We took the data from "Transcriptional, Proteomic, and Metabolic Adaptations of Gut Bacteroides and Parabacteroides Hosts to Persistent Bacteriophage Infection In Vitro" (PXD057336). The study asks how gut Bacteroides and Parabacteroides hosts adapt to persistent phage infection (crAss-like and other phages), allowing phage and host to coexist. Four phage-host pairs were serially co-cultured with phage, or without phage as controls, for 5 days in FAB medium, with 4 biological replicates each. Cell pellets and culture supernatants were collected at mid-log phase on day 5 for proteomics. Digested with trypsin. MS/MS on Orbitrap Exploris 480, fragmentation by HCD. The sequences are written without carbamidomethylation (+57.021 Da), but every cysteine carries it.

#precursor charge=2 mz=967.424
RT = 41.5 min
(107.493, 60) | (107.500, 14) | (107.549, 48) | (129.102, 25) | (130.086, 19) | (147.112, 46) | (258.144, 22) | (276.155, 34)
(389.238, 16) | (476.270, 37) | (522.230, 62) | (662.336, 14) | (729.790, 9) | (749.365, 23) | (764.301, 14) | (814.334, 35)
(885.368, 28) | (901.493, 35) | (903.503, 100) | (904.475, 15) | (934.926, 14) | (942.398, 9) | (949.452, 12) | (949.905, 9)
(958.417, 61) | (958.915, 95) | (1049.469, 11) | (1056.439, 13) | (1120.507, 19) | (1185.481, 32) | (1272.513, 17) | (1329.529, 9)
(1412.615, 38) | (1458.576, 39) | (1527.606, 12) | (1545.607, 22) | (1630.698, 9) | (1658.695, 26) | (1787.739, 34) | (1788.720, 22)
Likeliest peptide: RYSDYEAGNESGESLEK [0.99]
Molecular formula: C80H120N22O34 | Monoisotopic mass: 1932.8337 Da | Explained intensity: 72% | Cleavages seen: 12 of 16 | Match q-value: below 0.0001 | Order not fixed by the main ion series: R1-D4, Y5-E6
Peak labels:
147.112 → y(1)
276.155 → y(2)
389.238 → y(3)
476.270 → y(4)
662.336 → y(6)
749.365 → y(7)
1049.469 → y(10)
1120.507 → y(11)
1412.615 → y(13)
522.230 → b(4)
814.334 → b(6)
885.368 → b(7)
942.398 → b(8)
1056.439 → b(9)
1185.481 → b(10)
1272.513 → b(11)
1329.529 → b(12)
1458.576 → b(13)
729.790 → b(13)^2
1545.607 → b(14)
1658.695 → b(15)
1787.739 → b(16)
129.102 → y(1)-H2O
130.086 → y(1)-NH3
258.144 → y(2)-H2O
1527.606 → b(14)-H2O
764.301 → b(14)-H2O^2
1630.698 → a(15)
958.417 → precursor-H2O^2
958.915 → precursor-NH3^2